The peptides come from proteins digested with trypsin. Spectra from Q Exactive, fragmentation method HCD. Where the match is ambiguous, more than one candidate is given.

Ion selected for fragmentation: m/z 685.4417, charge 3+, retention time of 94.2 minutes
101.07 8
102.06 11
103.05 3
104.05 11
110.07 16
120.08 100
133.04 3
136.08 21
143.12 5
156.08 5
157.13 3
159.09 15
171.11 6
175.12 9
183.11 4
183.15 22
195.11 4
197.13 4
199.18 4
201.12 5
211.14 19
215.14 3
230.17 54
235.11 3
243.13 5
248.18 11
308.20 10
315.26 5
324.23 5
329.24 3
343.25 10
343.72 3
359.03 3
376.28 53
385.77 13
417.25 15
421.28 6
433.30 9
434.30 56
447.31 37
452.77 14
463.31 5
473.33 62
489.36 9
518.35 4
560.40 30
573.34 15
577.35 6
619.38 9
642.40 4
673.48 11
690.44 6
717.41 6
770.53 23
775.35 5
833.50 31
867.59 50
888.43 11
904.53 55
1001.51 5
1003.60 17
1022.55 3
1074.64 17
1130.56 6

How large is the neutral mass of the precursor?
Neutral mass = 3 × (m/z − 1.00728) = 2053.303 Da.

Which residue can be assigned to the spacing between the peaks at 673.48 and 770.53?
That is a gap of 97.05, so it matches proline (P) (residue mass 97.05).

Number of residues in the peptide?
Residues: 15.

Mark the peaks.
102.06 [Imm-E], 120.08 [Imm-F], 143.12 [int AV-CO], 171.11 [int AV], 183.15 [int LP-CO], 195.11 [int PP], 211.14 [int LP], 215.14 [int EL-CO], 230.17 [tag ion], 243.13 [int EL], 308.20 [int LPP], 315.26 [a1], 324.23 [int PLL], 343.25 [b1], 376.28 [y1], 385.77 [y5^2], 421.28 [int LPPL], 434.30 [y6^2], 447.31 [y2], 560.40 [y3], 573.34 [b3], 673.48 [y4], 770.53 [y5], 833.50 [b5], 867.59 [y6], 904.53 [b6], 1003.60 [b7], 1074.64 [b8]

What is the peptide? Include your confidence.
(+229.16)-ITELFAVALPPLLAK(+229.16)
P(correct): 99%

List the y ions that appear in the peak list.
y1, y2, y3, y4, y5 and y6.